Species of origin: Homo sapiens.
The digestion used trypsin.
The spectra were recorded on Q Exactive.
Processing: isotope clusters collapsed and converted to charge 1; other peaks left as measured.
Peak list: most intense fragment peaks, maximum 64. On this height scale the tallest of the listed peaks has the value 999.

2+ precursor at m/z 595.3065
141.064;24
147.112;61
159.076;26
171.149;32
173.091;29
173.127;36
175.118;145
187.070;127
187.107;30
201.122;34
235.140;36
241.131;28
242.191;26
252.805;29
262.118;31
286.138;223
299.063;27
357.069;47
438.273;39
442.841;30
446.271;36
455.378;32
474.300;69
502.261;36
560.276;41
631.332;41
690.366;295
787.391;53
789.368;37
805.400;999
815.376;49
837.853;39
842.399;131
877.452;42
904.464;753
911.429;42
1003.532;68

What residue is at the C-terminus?
Arginine [R].

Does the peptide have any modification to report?
No modification to report.

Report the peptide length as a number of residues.
Residue count: 11.

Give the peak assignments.
175.118 y1 +R | 474.300 y4 +TVV | 690.366 y6 +SE | 805.400 y7 +D | 904.464 y8 +V | 1003.532 y9 +V | 187.070 b2 +AD | 286.138 b3 +V | 787.391 y7-18 | 159.076 a2 | 173.127 int(TV-28) | 201.122 int(TV)

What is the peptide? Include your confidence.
{"ADVVDSETVVR": "high"}

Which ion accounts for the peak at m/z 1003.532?
At m/z 1003.532 the ion is y9, which denotes the last 9 residues (VVDSETVVR), charge 1+.

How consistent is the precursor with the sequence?
The calculated m/z equals 595.3066; accordingly, the error equals -0.2 ppm.

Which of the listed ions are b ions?
b2 and b3.